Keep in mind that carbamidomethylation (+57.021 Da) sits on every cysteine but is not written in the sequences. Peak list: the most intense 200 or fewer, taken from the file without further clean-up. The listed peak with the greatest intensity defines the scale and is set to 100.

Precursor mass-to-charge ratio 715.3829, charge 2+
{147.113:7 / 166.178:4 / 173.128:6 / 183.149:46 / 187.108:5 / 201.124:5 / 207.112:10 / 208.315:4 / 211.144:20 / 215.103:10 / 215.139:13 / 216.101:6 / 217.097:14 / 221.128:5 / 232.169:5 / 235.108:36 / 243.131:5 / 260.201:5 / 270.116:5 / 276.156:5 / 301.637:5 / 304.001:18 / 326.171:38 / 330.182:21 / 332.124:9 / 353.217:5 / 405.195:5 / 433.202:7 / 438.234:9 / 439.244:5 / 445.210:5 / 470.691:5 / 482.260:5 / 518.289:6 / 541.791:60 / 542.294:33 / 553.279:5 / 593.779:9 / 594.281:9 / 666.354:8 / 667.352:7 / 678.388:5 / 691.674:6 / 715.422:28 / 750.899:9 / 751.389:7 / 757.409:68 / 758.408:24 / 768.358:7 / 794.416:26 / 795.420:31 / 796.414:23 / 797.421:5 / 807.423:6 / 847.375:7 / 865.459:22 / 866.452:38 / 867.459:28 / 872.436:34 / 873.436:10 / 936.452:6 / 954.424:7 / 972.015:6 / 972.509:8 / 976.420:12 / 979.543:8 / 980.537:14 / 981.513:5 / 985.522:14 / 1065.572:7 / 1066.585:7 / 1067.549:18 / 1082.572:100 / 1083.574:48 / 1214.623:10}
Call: FSIPLDPAALEEK - 99%
Chemical formula: C66H104N14O21
Matched intensity: 54%
Taxon: Bos taurus
Precursor neutral mass: 1428.751 Da
Residues the ladder does not order: F1-S2, P7-L10
Fragment annotation: 147.113 -> y1, 173.128 -> SI-28 internal, 183.149 -> IP-28 internal, 201.124 -> SI internal, 207.112 -> a2, 211.144 -> IP internal, 217.097 -> b2-18, 235.108 -> b2, 276.156 -> y2, 326.171 -> PLD internal, 330.182 -> b3-18, 353.217 -> PAAL internal, 405.195 -> y3, 482.260 -> PAALE internal, 541.791 -> y10(2+), 542.294 -> y10(2+) 13C, 757.409 -> y7, 758.408 -> y7 13C, 872.436 -> y8, 873.436 -> y8 13C, 985.522 -> y9, 1082.572 -> y10, 1083.574 -> y10 13C

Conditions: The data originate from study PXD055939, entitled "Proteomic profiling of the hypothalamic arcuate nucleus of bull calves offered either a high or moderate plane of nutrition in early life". This one is from Bos taurus. Tissue homogenised with beads, protein extracted and digested with the PreOmics iST kit; peptides in 3% acetonitrile/0.1% formic acid analysed by label-free nanoLC-MS/MS on an M-Class UPLC coupled to a Q Exactive HF-X; MaxQuant/Andromeda search. Conditions of this sample: material: hypothalamic arcuate nucleus. The sample was digested using trypsin. Fragmentation mode: HCD.